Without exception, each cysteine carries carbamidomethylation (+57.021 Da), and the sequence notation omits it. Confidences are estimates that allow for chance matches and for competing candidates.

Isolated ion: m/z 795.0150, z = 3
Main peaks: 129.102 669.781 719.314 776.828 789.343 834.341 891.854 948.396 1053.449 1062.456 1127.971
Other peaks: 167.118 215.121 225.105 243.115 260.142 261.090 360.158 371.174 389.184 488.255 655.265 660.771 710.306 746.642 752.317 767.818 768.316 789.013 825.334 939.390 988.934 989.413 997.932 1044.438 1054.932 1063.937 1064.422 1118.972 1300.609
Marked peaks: 129.10 is y1-H2O; 243.12 is b2-NH3; 260.14 is b2; 261.09 is internal ME; 360.16 is internal MEV; 371.17 is b3-H2O; 389.18 is b3; 488.26 is b4; 752.32 is y19^3+; 767.82 is b13-NH3^2+; 768.32 is y13-NH3^2+; 776.83 is y13^2+; 789.01 is p-H2O^3+; 789.34 is p-NH3^3+; 825.33 is y14-H2O^2+; 834.34 is y14^2+; 891.85 is y15^2+; 939.39 is y16-H2O^2+; 948.40 is y16^2+; 988.93 is y17-H2O^2+; 989.41 is y17-NH3^2+; 997.93 is y17^2+; 1053.45 is y18-H2O^2+; 1062.46 is y18^2+; 1118.97 is b19^2+; 1127.97 is y19^2+; 1300.61 is y11
Shortlist:
1. KMEVIDDDVPSFHAHGYQEK plus a calcium ion in place of two protons (+37.947 Da), site not determined [0.40]

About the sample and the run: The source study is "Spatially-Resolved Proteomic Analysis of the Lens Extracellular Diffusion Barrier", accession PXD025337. Material from Bos taurus was analysed. The enzyme used for digestion was trypsin. MS2 spectra: HCD, acquired on Q Exactive Plus.